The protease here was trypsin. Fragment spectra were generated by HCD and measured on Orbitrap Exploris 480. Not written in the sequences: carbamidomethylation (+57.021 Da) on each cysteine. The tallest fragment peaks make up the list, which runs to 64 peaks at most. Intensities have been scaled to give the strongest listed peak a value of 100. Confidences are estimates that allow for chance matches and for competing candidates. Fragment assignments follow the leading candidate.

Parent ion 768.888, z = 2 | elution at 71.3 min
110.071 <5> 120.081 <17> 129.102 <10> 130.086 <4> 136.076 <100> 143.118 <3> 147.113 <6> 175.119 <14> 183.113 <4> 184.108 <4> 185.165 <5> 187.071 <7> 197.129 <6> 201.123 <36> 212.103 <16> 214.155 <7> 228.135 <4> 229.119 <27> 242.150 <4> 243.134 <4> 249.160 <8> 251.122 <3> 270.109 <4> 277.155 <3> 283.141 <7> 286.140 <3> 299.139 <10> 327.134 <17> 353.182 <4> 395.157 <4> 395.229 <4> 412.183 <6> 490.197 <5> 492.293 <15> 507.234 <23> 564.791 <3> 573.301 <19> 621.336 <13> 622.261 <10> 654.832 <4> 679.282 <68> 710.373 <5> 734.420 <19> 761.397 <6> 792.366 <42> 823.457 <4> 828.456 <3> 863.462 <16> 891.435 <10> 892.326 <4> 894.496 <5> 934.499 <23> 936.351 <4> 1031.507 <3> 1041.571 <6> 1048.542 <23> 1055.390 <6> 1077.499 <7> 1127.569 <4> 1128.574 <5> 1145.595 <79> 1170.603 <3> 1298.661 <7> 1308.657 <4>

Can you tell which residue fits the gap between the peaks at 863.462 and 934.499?
The distance between the peaks is 71.037, which fits the residue mass of alanine (A), 71.037.

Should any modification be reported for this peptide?
No reportable modification.

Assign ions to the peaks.
136.076 is imm. Y | 1145.595 is y10 | 201.123 is a2 | 229.119 is b2 | 1048.542 is y9 | 934.499 is y8 | 734.420 is y6 | 573.301 is y10++ | 120.081 is imm. F | 212.103 is int(PN) | 863.462 is y7 | 492.293 is y4 | 175.119 is y1 | 621.336 is y5 | 249.160 is int(LY-CO) | 283.141 is int(PNA) | 187.071 is int(EG) | 412.183 is int(PNAE) | 1128.574 is y10-NH3 | 243.134 is int(EL) | 654.832 is y11++ | 184.108 is int(PN-CO) | 1308.657 is y11 | 564.791 is y10-NH3++ | 277.155 is int(LY) | 1031.507 is y9-NH3

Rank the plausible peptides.
* DLYPNAELEGFLR [0.99]